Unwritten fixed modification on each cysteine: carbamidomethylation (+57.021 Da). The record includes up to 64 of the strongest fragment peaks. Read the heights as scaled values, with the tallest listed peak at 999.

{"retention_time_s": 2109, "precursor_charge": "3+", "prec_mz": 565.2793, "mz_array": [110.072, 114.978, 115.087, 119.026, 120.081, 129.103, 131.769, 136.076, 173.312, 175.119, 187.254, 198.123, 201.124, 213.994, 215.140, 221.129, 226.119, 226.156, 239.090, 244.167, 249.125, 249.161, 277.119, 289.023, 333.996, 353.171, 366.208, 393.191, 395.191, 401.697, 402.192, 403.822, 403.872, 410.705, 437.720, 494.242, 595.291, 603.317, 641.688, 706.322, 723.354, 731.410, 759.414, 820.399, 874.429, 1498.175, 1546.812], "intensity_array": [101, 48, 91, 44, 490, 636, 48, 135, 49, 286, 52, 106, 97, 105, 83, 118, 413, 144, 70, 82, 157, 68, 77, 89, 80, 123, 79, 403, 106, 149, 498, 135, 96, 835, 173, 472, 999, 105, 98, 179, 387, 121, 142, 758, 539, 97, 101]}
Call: PKTFEGVDPQTTSMR
Chance of being right: 99%
Mods: none
Formula: C72H116N20O25S
Theoretical neutral mass: 1692.8141 Da
Intensity explained: 75%
Protein match: Rab GDP dissociation inhibitor alpha (GDI1, P31150)
Position in protein: 155-169
Organism: Homo sapiens
Precursor neutral mass: 1692.816 Da
Order taken from the database: P1-K2, T3-E5, G6-V7, S13-M14
Annotation:
m/z 120.081: immonium F
m/z 175.119: y1
m/z 198.123: internal PQ-CO
m/z 221.129: internal TF-CO
m/z 226.119: internal PQ
m/z 226.156: b2
m/z 249.125: internal TF
m/z 277.119: internal FE
m/z 353.171: y6-H2O(2+)
m/z 393.191: y3
m/z 401.697: y7-H2O(2+)
m/z 402.192: y7-NH3(2+)
m/z 410.705: y7(2+)
m/z 437.720: b8(2+)
m/z 494.242: y4
m/z 595.291: y5
m/z 603.317: b5
m/z 706.322: y6-NH3
m/z 723.354: y6
m/z 731.410: a7
m/z 759.414: b7
m/z 820.399: y7
m/z 874.429: b8

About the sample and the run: The sample was obtained from Homo sapiens. Acquired with HCD fragmentation.